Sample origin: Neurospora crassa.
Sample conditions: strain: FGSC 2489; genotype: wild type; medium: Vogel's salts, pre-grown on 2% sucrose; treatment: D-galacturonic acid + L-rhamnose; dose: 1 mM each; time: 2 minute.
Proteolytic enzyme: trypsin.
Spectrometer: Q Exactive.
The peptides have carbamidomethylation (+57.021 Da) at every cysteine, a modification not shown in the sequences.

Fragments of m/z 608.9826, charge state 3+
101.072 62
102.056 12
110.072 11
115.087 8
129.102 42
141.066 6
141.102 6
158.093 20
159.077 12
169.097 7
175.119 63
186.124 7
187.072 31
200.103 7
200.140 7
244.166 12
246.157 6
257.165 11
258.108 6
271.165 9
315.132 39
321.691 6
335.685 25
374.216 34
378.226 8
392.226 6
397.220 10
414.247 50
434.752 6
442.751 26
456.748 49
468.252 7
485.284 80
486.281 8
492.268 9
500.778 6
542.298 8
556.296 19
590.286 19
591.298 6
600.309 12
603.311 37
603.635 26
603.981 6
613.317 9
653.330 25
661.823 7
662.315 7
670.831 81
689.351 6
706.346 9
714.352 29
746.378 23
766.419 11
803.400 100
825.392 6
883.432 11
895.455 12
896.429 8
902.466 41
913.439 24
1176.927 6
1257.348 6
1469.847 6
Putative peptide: RRVEELEAQNDAPAAR
Posterior probability: 99%
PTMs: none | Chemical formula: C74H125N27O27 | Theoretical neutral mass: 1823.9238 Da | Backbone bonds with an ion: 11 of 15 | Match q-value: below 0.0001 | Source protein: Hsc70 cochaperone (NCU10273, A7UWE4) | Measured neutral mass: 1823.926 Da
What each peak is:
175.119	y1
246.157	y2
414.247	y4
485.284	y5
600.309	y6
714.352	y7
913.439	y9
271.165	b4^2
335.685	b5^2
392.226	b6^2
456.748	b7^2
492.268	b8^2
556.296	b9^2
613.317	b10^2
670.831	b11^2
706.346	b12^2
158.093	y1-NH3
397.220	y4-NH3
468.252	y5-NH3
825.392	y8-NH3
896.429	y9-NH3
653.330	b5-NH3
766.419	b6-NH3
895.455	b7-NH3
661.823	b11-H2O^2
662.315	b11-NH3^2
603.311	precursor-NH3^3
141.102	int AP-CO
159.077	int DA-CO
169.097	int AP
187.072	int DA
200.103	int AQ
101.072	imm(Q)
102.056	imm(E)